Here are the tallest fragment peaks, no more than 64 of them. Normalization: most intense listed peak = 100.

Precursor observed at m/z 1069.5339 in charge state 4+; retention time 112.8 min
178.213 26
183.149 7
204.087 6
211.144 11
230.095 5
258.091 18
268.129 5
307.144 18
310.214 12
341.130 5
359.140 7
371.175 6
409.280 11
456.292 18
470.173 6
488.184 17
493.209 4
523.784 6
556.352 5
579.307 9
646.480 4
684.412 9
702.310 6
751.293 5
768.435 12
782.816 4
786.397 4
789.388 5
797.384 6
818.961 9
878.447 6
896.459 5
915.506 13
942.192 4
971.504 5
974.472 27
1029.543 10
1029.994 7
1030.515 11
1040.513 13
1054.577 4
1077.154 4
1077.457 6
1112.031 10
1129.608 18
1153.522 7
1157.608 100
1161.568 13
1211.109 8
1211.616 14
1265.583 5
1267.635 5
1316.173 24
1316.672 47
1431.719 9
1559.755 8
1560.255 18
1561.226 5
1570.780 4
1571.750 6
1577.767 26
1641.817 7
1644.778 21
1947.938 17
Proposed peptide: SVLRPSQFGGQPC(+57.02)TEPLVVFQPC(+57.02)IPSKLC(+57.02)KIEEADC(+57.02)K [0.90]
Modified residues: carbamidomethylation on C13, carbamidomethylation on C23, carbamidomethylation on C29 and carbamidomethylation on C36
Elemental formula: C186H300N50O57S4
Calculated mass: 4274.0996 Da
Backbone bonds with an ion: 16 of 36
Measured neutral mass: 4274.106 Da
Order not fixed by the main ion series: S1-R4, P5-Q7, P12-E15, F20-Q21, P22-I24, P25-K27, L28-I31, A34-D35, C36-K37
Peak labels: internal-PL-28 = 183.149 | internal-PL = 211.144 | internal-PC(+57.02)-28 = 230.095 | internal-PC(+57.02) = 258.091 | y2 = 307.144 | internal-PLV = 310.214 | internal-PC(+57.02)T-18 = 341.130 | internal-PC(+57.02)T = 359.140 | internal-PC(+57.02)I = 371.175 | internal-PLVV = 409.280 | b4 = 456.292 | internal-PC(+57.02)TE = 488.184 | y4 = 493.209 | internal-PLVVF = 556.352 | b11^2+ = 579.307 | internal-PLVVFQ = 684.412 | y6 = 751.293 | b7 = 768.435 | y13^2+ = 789.388 | b8 = 915.506 | y16^2+ = 974.472 | b10 = 1029.543 | y17-17^2+ = 1029.994 | y18^2+ = 1112.031 | a11 = 1129.608 | b11 = 1157.608 | y19^2+ = 1161.568 | y20^2+ = 1211.109 | y20^2+ M+1 = 1211.616 | y10 = 1265.583 | y21^2+ = 1267.635 | y22^2+ = 1316.173 | y22^2+ M+1 = 1316.672 | y26^2+ = 1559.755 | y26^2+ M+1 = 1560.255 | y13 = 1577.767 | b15 = 1644.778 | y16 = 1947.938

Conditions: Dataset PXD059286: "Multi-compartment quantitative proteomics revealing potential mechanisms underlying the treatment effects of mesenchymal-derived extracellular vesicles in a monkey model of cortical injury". The sample was sourced from Macaca mulatta. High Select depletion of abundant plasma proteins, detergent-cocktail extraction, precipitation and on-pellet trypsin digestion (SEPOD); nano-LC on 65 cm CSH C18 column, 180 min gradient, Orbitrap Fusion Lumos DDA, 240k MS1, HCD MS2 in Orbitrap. Experimental condition: material: depleted plasma; health: cortical injury of primary motor cortex; time: 14 days after injury (before second infusion). Proteins were digested with trypsin. The spectra come from Orbitrap Fusion Lumos, and fragmentation was by HCD.